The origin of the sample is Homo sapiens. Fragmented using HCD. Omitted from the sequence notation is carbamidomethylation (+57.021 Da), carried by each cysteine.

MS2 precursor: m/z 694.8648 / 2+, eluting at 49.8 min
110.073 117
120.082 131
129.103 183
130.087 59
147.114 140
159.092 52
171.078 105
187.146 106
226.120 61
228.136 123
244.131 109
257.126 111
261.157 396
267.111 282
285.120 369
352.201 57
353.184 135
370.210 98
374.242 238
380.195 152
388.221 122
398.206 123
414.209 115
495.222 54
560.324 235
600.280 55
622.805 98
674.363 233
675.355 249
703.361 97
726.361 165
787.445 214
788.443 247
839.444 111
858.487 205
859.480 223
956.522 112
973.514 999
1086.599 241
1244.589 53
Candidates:
1. GGSTLN[Deamidated]ALNWLNK, 0.90
2. GGSTLNALN[Deamidated]WLNK, 0.10
The doubt is over which residue is modified.
Chemical formula: C61H97N17O20; Mass error: +3.9 ppm; Cleavages seen: 9 of 12; Source protein: Cathepsin O (CTSO, P43234); Organism: Homo sapiens; Observed mass: 1387.715 Da; Order not fixed by the main ion series: G1-T4
Identified fragments, taking the likeliest candidate:
- 147.114: y1
- 261.157: y2
- 374.242: y3
- 560.324: y4
- 674.363: y5
- 787.445: y6
- 858.487: y7
- 973.514: y8
- 1086.599: y9
- 129.103: y1-H2O
- 130.087: y1-NH3
- 244.131: y2-NH3
- 285.120: b4-H2O
- 398.206: b5-H2O
- 228.136: int LN
- 159.092: imm W